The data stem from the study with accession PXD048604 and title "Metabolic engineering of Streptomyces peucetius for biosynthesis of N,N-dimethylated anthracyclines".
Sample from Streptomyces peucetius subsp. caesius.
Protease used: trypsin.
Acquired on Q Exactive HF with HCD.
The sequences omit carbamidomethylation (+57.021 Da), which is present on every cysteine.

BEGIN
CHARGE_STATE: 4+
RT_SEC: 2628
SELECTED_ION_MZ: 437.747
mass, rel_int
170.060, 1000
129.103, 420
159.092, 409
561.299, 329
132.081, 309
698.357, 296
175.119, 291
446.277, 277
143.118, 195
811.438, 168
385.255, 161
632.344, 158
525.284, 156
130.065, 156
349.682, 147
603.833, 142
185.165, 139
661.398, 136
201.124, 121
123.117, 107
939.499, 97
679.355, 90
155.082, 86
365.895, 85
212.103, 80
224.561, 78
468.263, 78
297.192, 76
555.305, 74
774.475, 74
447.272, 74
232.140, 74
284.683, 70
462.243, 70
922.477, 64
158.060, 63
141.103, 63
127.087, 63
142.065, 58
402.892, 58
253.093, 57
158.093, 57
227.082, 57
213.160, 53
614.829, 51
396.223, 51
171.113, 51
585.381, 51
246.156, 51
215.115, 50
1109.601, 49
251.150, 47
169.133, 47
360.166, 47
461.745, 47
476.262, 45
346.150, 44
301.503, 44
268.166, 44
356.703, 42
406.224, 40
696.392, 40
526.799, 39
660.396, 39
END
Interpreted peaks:
175.119  y1+
246.156  y2+
446.277  y4+
561.299  y5+
698.357  y6+
349.682  y6++
811.438  y7+
406.224  y7++
939.499  y8+
526.799  y9++
1109.601  y10+
555.305  y10++
603.833  y11++
402.892  y11+++
632.344  y12++
525.284  b15+++
158.093  y1-NH3+
922.477  y8-NH3+
461.745  y8-NH3++
468.263  b4-NH3+
679.355  b7-NH3+
127.087  internal-GP-CO
143.118  internal-GI-CO
155.082  internal-GP
171.113  internal-GI
201.124  internal-SL
212.103  internal-GPG
251.150  internal-LH
253.093  internal-HD
268.166  internal-PGL
396.223  internal-PGLQ
159.092  immonium W
Candidate sequences:
  WGIKGPGLQLHDSLAR: confident
Modified residues: none; Elemental formula: C79H126N24O21; Intensity explained: 51%; Bonds covered: 11 of 15; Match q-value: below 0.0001; Neutral mass: 1746.959 Da; Order taken from the database: W1-K4, S13-L14